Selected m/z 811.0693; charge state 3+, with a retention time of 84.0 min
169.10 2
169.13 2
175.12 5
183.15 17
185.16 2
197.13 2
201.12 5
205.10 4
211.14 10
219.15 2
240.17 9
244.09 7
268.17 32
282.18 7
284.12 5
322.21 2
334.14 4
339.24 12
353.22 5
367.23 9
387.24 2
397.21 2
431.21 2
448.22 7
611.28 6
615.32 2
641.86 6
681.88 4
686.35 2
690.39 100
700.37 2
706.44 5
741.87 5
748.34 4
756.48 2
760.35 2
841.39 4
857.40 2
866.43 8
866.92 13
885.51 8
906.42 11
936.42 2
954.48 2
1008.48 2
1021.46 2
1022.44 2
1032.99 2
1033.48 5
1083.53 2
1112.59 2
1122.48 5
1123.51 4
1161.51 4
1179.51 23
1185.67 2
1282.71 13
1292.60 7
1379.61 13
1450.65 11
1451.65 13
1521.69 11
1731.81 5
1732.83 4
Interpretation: GPLVFGEPIAASLGTDGTHYWS[Formyl]K (prob. 0.90)
Mods: formylation on S22 | Calculated mass: 2430.1856 Da | Intensity explained: 46% | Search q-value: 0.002 | Organism: Homo sapiens | Measured neutral mass: 2430.186 Da
Annotation: 240.17 [a3], 268.17 [b3], 282.18 [internal-PIA], 284.12 [internal-GEP], 334.14 [internal-FGE], 339.24 [a4], 353.22 [internal-PIAA], 367.23 [b4], 397.21 [internal-GEPI], 448.22 [y3], 611.28 [y4], 700.37 [b7], 748.34 [y5], 857.40 [y16-H2O²⁺], 866.43 [y16²⁺], 906.42 [y7], 1021.46 [y8], 1032.99 [y19²⁺], 1122.48 [y9], 1161.51 [y10-H2O], 1179.51 [y10], 1292.60 [y11], 1379.61 [y12], 1450.65 [y13], 1451.65 [y13 13C], 1521.69 [y14], 1731.81 [y16]

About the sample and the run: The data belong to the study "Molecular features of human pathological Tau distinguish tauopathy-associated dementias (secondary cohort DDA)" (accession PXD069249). Source organism: Homo sapiens. Brain homogenised, sarkosyl-insoluble fraction isolated, FASP digestion with trypsin, C18 desalting; nanoLC (120 min gradient, C18) on Q Exactive, label-free DDA with HCD. Experimental condition: material: brain tissue, Brodmann area 39; extract: sarkosyl-insoluble fraction; clinical group: progressive supranuclear palsy. Enzyme: trypsin. Fragmentation: HCD; instrument: Q Exactive HF.